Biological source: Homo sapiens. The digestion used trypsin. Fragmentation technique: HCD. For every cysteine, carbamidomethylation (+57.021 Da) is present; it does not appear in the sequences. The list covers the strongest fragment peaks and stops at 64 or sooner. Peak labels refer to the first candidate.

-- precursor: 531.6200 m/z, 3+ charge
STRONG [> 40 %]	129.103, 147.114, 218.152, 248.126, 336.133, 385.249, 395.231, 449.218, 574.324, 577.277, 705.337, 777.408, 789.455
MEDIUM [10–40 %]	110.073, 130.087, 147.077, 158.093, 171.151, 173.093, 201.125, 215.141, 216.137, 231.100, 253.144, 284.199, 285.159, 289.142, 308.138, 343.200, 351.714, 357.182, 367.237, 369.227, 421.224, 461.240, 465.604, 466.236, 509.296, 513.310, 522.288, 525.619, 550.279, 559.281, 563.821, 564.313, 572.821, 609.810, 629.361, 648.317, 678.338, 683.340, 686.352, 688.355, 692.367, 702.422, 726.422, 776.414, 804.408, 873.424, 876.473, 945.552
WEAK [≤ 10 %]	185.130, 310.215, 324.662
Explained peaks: immonium H at 110.073, y1-H2O at 129.103, y1-NH3 at 130.087, y1 at 147.114, y2-NH3 at 201.125, int SK at 216.137, y2 at 218.152, b5++ at 289.142, a3 at 308.138, b6++ at 324.662, b3 at 336.133, y6-NH3++ at 343.200, y6++ at 351.714, int LNE at 357.182, y7++ at 395.231, a4 at 421.224, b4 at 449.218, y4 at 461.240, y13+++ at 465.604, precursor-H2O+++ at 525.619, y11-H2O++ at 563.821, y11-NH3++ at 564.313, y11++ at 572.821, y5 at 574.324, b5 at 577.277, y12++ at 629.361, b6 at 648.317, b13++ at 688.355, y6 at 702.422, b7 at 705.337, a8 at 776.414, y7 at 789.455, b8 at 804.408, b9-H2O at 873.424, y9 at 945.552
Best candidate: (-17.03)-QSHLQAGVSKLNEAK (prob. 0.99)
Modified residues: cyclisation to pyroglutamate on the N-terminus; Chemical formula: C68H113N21O23; Mass error: +4.0 ppm; Intensity explained: 67%; Backbone bonds with an ion: 12 of 14; Protein match: Cytoplasmic dynein 2 heavy chain 1 (DYNC2H1, Q8NCM8); Species: Homo sapiens; Observed mass: 1591.838 Da